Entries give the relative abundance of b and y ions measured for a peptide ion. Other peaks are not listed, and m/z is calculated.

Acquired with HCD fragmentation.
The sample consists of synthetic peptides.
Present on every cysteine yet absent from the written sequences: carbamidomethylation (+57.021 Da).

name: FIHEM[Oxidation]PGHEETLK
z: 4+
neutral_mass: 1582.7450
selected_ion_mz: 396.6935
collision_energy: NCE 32
productMz: [147.113,260.197,261.160,264.134,304.159,361.245,378.698,396.185,398.219,407.209,441.871,455.735,479.566,483.219,490.287,527.261,529.253,547.740,612.261,619.330,662.304,674.297,756.389,813.410,910.463]
rel_int: [100,27,4,14,4,20,40,4,36,15,77,63,14,10,22,22,9,5,4,47,18,4,23,21,35]
ion: ["y1","y2","b2","b4 2+","y8 3+","y3","y6 2+","y10 3+","b3","y7 2+","y11 3+","y8 2+","y12 3+","b8 2+","y4","b4","y9 2+","b9 2+","b10 2+","y5","y11 2+","b5","y6","y7","y8"]

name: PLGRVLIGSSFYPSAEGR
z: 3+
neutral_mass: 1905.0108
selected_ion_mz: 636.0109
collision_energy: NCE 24
productMz: [211.144,232.140,268.166,308.656,318.713,361.183,375.255,390.188,403.766,432.220,447.282,490.798,519.252,564.332,616.305,645.864,749.503,779.368,806.525,848.444,893.557,904.986,926.437,980.589,1013.469,1127.657,1157.522,1290.720]
rel_int: [1,2,1,32,3,1,2,14,2,3,4,13,7,11,100,9,5,18,2,4,4,2,5,8,2,15,2,8]
ion: ["b2","y2","b3","y6 2+","b6 2+","y3","b7 2+","y7 2+","b8 2+","y4","b9 2+","b10 2+","y5","b11 2+","y6","b12 2+","b7","y7","b8","y16 2+","b9","y17 2+","y8","b10","y9","b11","y11","b12"]

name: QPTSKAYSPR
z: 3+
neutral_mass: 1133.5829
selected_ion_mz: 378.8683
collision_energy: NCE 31
productMz: [136.589,175.119,272.172,359.204,361.203,404.719,455.243,522.267,593.304,721.399,909.479]
rel_int: [2,40,40,74,15,16,14,100,88,12,3]
ion: ["y2 2+","y1","y2","y3","y6 2+","y7 2+","y8 2+","y4","y5","y6","y8"]

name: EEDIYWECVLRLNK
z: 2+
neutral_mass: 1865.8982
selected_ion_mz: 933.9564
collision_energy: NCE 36
productMz: [147.113,259.092,261.156,374.119,374.240,487.203,516.287,530.341,609.327,643.425,650.267,690.858,742.493,836.346,902.524,965.389,1031.567,1217.646,1380.709,1608.820]
rel_int: [8,14,10,89,7,17,1,26,5,23,5,5,16,3,67,2,90,100,65,3]
ion: ["y1","b2","y2","b3","y3","b4","y8 2+","y4","y9 2+","y5","b5","y10 2+","y6","b6","y7","b7","y8","y9","y10","y12"]

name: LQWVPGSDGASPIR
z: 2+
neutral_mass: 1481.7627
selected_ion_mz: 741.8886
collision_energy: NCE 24
productMz: [175.119,242.150,288.203,385.256,428.229,472.288,478.743,527.298,543.325,600.346,621.317,624.350,681.372,685.347,715.373,768.404,802.405,859.427,883.431,940.452,956.480,1011.489,1055.548,1098.521,1241.627]
rel_int: [1,28,1,1,39,1,9,22,1,3,1,1,1,1,1,1,1,2,1,1,100,1,9,1,15]
ion: ["y1","b2","y2","y3","b3","y4","y10 2+","b4","y5","y6","y12 2+","b5","b6","y13 2+","y7","b7","y8","y9","b8","b9","y10","b10","y11","b11","y12"]